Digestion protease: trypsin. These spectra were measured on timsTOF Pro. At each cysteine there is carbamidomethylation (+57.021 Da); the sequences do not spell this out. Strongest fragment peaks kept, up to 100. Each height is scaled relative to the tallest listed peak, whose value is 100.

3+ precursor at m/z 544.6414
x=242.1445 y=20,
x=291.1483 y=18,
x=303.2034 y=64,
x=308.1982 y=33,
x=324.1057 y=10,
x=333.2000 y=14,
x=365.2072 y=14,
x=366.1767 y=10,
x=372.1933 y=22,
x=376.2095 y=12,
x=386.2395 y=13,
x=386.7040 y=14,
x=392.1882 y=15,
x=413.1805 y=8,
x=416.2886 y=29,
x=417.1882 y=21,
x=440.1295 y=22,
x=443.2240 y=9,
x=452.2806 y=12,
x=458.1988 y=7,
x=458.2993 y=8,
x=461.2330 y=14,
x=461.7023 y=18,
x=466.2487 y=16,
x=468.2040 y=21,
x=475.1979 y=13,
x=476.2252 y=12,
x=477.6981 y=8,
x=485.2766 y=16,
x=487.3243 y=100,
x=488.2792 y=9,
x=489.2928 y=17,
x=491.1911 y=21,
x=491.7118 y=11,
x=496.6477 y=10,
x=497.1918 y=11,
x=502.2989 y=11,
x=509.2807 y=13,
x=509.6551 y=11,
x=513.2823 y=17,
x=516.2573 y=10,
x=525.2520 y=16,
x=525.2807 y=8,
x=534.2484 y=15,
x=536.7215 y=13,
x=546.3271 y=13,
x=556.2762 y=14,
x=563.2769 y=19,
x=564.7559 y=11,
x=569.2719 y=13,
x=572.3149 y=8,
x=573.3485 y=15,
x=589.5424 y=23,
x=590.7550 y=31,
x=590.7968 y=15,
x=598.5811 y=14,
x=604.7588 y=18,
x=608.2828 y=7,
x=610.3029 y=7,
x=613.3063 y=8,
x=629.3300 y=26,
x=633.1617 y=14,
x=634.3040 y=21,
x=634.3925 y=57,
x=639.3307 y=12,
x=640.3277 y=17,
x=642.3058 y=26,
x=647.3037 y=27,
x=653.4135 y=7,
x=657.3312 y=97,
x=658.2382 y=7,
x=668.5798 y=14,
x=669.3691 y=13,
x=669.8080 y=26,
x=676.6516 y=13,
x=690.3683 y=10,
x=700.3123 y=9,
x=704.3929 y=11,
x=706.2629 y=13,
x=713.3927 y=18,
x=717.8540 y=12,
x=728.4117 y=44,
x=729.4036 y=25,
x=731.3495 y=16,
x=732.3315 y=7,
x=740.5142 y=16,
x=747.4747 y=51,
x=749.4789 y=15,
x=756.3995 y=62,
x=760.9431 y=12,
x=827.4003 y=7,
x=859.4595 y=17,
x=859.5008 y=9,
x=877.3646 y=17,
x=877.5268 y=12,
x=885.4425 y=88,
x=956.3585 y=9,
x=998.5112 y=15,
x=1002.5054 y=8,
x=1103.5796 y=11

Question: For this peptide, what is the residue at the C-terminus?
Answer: Lysine, i.e. K.

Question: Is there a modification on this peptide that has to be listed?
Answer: None to report.

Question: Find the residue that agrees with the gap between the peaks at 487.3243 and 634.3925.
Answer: It works out to 147.0682, which fits phenylalanine (F) (residue mass 147.0684).

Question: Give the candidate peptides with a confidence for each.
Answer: NLRESGVELFAIGVK (high)

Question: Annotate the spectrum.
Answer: 303.2034 (y(3)+); 416.2886 (y(4)+); 487.3243 (y(5)+); 634.3925 (y(6)+); 747.4747 (y(7)+); 513.2823 (b(4)+); 657.3312 (b(6)+); 756.3995 (b(7)+); 885.4425 (b(8)+); 443.2240 (b(8)++); 859.5008 (y(8)-NH3+)

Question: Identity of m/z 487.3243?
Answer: Identity of m/z 487.3243: y(5)+ - the last 5 residues (AIGVK), charge 1+.